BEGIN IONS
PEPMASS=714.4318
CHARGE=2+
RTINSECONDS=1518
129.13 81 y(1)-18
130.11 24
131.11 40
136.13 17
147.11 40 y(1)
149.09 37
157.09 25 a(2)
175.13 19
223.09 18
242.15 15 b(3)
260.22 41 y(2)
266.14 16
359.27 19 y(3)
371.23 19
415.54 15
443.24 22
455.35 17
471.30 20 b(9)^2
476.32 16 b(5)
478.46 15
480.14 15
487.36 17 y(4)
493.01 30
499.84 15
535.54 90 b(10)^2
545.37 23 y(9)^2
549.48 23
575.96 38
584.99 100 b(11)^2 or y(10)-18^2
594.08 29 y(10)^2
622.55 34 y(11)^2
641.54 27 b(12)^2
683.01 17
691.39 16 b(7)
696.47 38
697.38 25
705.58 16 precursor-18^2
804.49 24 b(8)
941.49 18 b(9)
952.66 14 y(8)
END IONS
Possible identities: {"ALGPHNTIHKVIK": "99%"}
Chemical formula: C65H110N20O16
Calculated mass: 1426.8409 Da
Mass error: +5.7 ppm
Backbone bonds with an ion: 10 of 12
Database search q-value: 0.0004
Taxon: Trypanosoma brucei
Measured neutral mass: 1426.849 Da

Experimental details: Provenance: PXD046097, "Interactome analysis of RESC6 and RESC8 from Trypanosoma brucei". Sample origin: Trypanosoma brucei. The study asks how the organizer protein RESC14 shapes protein interactions within the RNA editing substrate binding complex in Trypanosoma brucei mitochondria. RESC6 and RESC8 were TurboID-tagged in a RESC14 RNAi background, biotinylated mitochondrial proteins were pulled down with streptavidin, and the parental 29-13 cells served as the negative control. For digestion, trypsin was used. Spectra were recorded on Orbitrap Fusion Lumos using HCD fragmentation. Fragment tolerance: 0.5 m/z.